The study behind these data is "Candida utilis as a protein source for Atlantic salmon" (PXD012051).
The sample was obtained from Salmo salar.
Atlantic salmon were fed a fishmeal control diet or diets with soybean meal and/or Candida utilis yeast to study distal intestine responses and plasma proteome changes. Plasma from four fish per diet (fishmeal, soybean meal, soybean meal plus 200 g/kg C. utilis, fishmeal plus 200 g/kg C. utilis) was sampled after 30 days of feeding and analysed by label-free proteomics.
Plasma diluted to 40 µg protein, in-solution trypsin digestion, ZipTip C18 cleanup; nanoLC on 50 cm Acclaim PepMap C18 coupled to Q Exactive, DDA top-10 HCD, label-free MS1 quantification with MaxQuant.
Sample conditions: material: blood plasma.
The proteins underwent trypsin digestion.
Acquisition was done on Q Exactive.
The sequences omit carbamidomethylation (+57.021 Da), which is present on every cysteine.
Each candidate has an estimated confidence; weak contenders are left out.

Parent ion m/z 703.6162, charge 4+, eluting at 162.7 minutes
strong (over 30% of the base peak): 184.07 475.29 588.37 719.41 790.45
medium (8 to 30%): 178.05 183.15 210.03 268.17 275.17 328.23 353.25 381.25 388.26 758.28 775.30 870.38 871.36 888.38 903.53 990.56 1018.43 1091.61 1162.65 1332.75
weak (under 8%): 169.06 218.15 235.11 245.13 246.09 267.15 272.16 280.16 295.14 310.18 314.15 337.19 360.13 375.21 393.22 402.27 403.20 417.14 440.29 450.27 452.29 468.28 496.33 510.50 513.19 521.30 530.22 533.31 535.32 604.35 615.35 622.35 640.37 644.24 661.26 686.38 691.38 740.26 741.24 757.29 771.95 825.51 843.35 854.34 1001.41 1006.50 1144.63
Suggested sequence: ANTENMNIFFSPLGIATSLAMLSLGAK
Probability: 0.99
Calculated monoisotopic mass: 2810.4347 Da; Matched intensity: 65%; Backbone bonds with an ion: 17 of 26; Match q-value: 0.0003; Protein match: Alpha-1-antitrypsin homolog (LOC106608112, A0A1S3SAE4); Position in protein: 77-103; Organism: Salmo salar; Neutral mass: 2810.436 Da; Residues whose order the peaks leave open: A1-N5, F9-S11, P12-L13, G14-I15, A26-K27
Peak assignments:
790.45 → y8
475.29 → y5
719.41 → y7
588.37 → y6
1162.65 → y12
275.17 → y3
888.38 → b8
871.36 → b8-17
1091.61 → y11
268.17 → internal-PLG
903.53 → y9
388.26 → y4
990.56 → y10
381.25 → internal-PLGI
758.28 → b7-17
1018.43 → b9-17
1332.75 → y14
870.38 → b8-18
775.30 → b7
267.15 → internal-FF-28
661.26 → b6
513.19 → b5-17
530.22 → b5
235.11 → internal-FS
452.29 → internal-PLGIA
246.09 → internal-NM
757.29 → b7-18
218.15 → y2
272.16 → internal-SLA
245.13 → internal-ML
1144.63 → y12-18
644.24 → b6-17
771.95 → y16(2+)
295.14 → internal-FF
169.06 → b2-17
403.20 → internal-SLAM
360.13 → internal-NMN